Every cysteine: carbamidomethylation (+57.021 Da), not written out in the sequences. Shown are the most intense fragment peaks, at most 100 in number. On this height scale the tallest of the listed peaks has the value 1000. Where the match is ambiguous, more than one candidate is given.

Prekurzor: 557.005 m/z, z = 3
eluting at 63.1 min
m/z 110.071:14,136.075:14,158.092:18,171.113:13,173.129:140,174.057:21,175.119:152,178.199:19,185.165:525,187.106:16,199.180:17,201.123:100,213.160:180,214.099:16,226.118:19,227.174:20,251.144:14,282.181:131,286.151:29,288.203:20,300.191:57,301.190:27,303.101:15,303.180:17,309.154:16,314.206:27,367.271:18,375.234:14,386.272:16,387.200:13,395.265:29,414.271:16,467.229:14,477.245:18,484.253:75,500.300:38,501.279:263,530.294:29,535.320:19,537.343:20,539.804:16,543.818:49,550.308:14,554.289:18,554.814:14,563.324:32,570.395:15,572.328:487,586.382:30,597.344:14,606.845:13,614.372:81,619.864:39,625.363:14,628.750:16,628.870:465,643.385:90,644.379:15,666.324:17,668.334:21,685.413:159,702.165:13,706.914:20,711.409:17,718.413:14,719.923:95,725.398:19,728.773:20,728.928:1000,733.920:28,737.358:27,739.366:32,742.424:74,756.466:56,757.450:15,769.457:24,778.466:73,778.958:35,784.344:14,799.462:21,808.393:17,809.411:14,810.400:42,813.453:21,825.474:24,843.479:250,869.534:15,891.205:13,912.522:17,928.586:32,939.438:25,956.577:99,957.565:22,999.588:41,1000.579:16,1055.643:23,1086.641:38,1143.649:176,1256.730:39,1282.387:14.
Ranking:
1. LVSLIGSK(+28.03)TQIPTQR 90%
Modified residues: dimethylation on K8
Molecular formula: C74H133N21O22
Intensity explained: 80%
Backbone bonds with an ion: 13 of 14
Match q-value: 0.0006
Species: Mus musculus
Measured neutral mass: 1667.993 Da
Stretches of unproven order: P12-T13
Ion assignments: 175.119: y1, 303.180: y2, 501.279: y4, 251.144: y4(2+), 614.372: y5, 742.424: y6, 843.479: y7, 999.588: y8, 500.300: y8(2+), 1086.641: y9, 543.818: y9(2+), 1143.649: y10, 572.328: y10(2+), 1256.730: y11, 628.870: y11(2+), 685.413: y12(2+), 728.928: y13(2+), 778.466: y14(2+), 213.160: b2, 300.191: b3, 1055.643: b10, 158.092: y1-NH3, 286.151: y2-NH3, 387.200: y3-NH3, 484.253: y4-NH3, 597.344: y5-NH3, 725.398: y6-NH3, 825.474: y7-H2O, 563.324: y10-H2O(2+), 619.864: y11-H2O(2+), 719.923: y13-H2O(2+), 769.457: y14-H2O(2+), 282.181: b3-H2O, 395.265: b4-H2O, 185.165: a2, 171.113: internal IG, 173.129: internal SL-CO, 187.106: internal VS, 199.180: internal LI-CO, 201.123: internal SL, 227.174: internal LI, 301.190: internal GSK(+28.03), 314.206: internal SLI, 414.271: internal IGSK(+28.03)

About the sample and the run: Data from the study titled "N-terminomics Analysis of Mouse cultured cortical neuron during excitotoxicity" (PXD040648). The biological source of the sample is Mus musculus. Experimental condition: strain: C57BL/6; material: primary cortical neurons (embryonic, 7 days in vitro); medium: neurobasal medium with B27; extract: N-terminal peptide enrichment (TAILS); fraction: fraction 1. Digestion protease: trypsin. Instrument: LTQ Orbitrap, HCD.